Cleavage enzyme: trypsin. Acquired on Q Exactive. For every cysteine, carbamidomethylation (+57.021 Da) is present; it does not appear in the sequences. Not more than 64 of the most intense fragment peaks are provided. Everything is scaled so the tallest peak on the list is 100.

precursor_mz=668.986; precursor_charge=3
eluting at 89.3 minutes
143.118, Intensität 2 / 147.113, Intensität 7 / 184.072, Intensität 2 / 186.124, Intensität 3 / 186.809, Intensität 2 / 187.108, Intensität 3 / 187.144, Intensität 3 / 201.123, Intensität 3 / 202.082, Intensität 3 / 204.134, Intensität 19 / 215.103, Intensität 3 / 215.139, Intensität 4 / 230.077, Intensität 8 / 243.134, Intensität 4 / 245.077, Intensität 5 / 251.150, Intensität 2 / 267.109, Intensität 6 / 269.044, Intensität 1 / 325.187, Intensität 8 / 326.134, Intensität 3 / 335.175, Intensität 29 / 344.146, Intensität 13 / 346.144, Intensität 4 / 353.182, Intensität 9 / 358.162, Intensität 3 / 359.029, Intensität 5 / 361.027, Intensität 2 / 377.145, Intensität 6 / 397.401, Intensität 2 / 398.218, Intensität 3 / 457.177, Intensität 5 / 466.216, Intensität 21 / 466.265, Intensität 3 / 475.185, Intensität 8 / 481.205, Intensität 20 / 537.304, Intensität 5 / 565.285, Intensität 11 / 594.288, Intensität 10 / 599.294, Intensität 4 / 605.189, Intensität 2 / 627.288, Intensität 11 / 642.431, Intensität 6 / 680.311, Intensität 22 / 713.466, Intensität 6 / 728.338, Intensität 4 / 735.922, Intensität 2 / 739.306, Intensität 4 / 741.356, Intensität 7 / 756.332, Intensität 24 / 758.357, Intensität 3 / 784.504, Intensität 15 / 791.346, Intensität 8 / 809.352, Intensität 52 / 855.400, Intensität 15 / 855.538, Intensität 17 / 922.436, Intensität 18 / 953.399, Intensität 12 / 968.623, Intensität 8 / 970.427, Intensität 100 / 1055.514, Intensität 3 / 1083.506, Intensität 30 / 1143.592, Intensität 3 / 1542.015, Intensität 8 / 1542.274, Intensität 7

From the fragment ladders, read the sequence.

A neutral mass of 2003.936 Da follows from the precursor at m/z 668.986 with charge 3+.

We read the y series from the C-terminus, starting from water plus a proton (19.018):
y1 147.113: +128.095 = K
y2 204.134: +57.021 = G
y3 335.175: +131.041 = M
y4 466.216: +131.041 = M
y5 565.285: +99.069 = V
y6 680.311: +115.026 = D
y7 809.352: +129.041 = E
y8 922.436: +113.084 = L/I
From the final y ion to the full peptide (MH+): 1082.51 = a gap, left open

Stepping through the b ions from the N-terminus, beginning from a proton (1.007):
b2 230.077: +229.070 = a gap that fits D + N (order open)
b3 377.145: +147.068 = F
b5 627.288: +250.143 = a gap that fits H + L/I (order open)
b6 756.332: +129.044 = E
b7 855.400: +99.068 = V
b8 970.427: +115.027 = D
b9 1083.506: +113.079 = L/I

The steps fix <229.070>F<250.143>EVDLLEDVMMGK, where a mass stands for residues that they leave open. Any L could be I.

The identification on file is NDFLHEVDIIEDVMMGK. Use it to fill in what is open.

229.070 = ND (calculated 229.070)
250.143 = LH (calculated 250.143)
Whole peptide: calculated 2003.933 Da, measured 2003.936.

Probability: 0.99
Explained peaks: 147.113 -> y(1) | 186.124 -> y(2)-H2O | 187.108 -> y(2)-NH3 | 202.082 -> a(2) | 204.134 -> y(2) | 215.103 -> internal VD | 215.139 -> internal IE-CO | 230.077 -> b(2) | 243.134 -> internal IE | 245.077 -> internal ED | 251.150 -> internal LH | 267.109 -> internal HE | 326.134 -> internal EVD-H2O | 335.175 -> y(3) | 344.146 -> internal EVD | 346.144 -> internal DVM | 358.162 -> internal IED | 377.145 -> b(3) | 398.218 -> internal FLH | 466.216 -> y(4) | 475.185 -> internal EDVM | 481.205 -> internal HEVD | 565.285 -> y(5) | 599.294 -> a(5) | 627.288 -> b(5) | 680.311 -> y(6) | 728.338 -> a(6) | 739.306 -> b(6)-NH3 | 756.332 -> b(6) | 758.357 -> y(13) 2+ | 791.346 -> y(7)-H2O | 809.352 -> y(7) | 855.400 -> b(7) | 922.436 -> y(8) | 953.399 -> b(8)-NH3 | 970.427 -> b(8) | 1055.514 -> a(9) | 1083.506 -> b(9)